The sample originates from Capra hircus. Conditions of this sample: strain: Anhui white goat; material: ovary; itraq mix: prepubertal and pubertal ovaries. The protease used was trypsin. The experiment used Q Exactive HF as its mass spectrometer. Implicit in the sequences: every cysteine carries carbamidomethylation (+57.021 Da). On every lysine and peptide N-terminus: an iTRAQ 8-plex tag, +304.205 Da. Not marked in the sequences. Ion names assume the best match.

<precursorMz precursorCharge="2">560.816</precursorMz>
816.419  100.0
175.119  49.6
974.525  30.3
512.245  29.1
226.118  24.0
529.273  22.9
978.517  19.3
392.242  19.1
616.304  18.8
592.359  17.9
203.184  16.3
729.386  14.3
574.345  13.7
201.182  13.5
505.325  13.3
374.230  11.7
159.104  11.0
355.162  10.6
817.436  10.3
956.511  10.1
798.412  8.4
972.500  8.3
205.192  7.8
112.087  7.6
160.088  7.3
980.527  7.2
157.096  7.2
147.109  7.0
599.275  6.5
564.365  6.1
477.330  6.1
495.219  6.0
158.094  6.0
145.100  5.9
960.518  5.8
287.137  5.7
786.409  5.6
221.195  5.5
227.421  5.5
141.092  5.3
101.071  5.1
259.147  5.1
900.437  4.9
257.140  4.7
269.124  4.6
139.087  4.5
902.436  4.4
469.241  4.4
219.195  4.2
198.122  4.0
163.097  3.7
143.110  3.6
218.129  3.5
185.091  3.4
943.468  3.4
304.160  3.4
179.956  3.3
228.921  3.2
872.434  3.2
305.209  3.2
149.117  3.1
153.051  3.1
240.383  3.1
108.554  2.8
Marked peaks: 175.119 [y1 +R] | 304.160 [y2 +E] | 529.273 [y4 +PQ] | 616.304 [y5 +S] | 729.386 [y6 +L] | 392.242 [b1 +S] | 505.325 [b2 +L] | 592.359 [b3 +S] | 158.094 [y1-NH3] | 287.137 [y2-NH3] | 512.245 [y4-NH3] | 599.275 [y5-NH3] | 574.345 [b3-H2O] | 477.330 [a2] | 564.365 [a3] | 355.162 [internal PQE] | 101.071 [Q immonium] | 112.087 [R-NH3 immonium] | 305.209 [whole tag]
Candidate: SLSPQER (high)
Mods: only the fixed ones | Share of listed intensity explained: 38% | Precursor neutral mass: 1119.617 Da | Residues the ladder does not order: P4-Q5